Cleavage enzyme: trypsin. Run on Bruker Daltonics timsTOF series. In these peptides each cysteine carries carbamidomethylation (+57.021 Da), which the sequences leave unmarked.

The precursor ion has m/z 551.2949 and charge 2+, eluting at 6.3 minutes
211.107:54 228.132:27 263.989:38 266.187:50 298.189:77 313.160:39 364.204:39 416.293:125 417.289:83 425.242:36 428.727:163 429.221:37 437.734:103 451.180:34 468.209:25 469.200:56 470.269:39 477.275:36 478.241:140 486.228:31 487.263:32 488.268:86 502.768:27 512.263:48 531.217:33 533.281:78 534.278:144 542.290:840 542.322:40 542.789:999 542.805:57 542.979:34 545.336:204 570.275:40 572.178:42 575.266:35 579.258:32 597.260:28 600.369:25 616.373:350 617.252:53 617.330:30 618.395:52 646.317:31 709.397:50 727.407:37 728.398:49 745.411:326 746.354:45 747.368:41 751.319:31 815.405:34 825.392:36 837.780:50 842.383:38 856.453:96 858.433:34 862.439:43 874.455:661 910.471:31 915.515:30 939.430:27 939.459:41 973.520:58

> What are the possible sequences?
1. QVEEAERLK (0.99)

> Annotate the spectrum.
{"y3": 416.293, "y4": 545.336, "y5": 616.373, "y6": 745.411, "y7": 874.455, "y7^2": 437.734, "y8": 973.520, "y8^2": 487.263, "b2": 228.132, "b7": 842.383, "b8^2": 478.241, "y6-18": 727.407, "y6-17": 728.398, "y6-18^2": 364.204, "y7-18": 856.453, "y7-18^2": 428.727, "y7-17^2": 429.221, "b2-17": 211.107, "b4-18": 468.209, "precursor-18^2": 542.290, "precursor-17^2": 542.789, "int. AERL": 470.269, "int. EAER": 486.228}

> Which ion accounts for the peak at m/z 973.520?
The ion y8 gives the peak at m/z 973.520; it corresponds to the last 8 residues (VEEAERLK), charge 1+.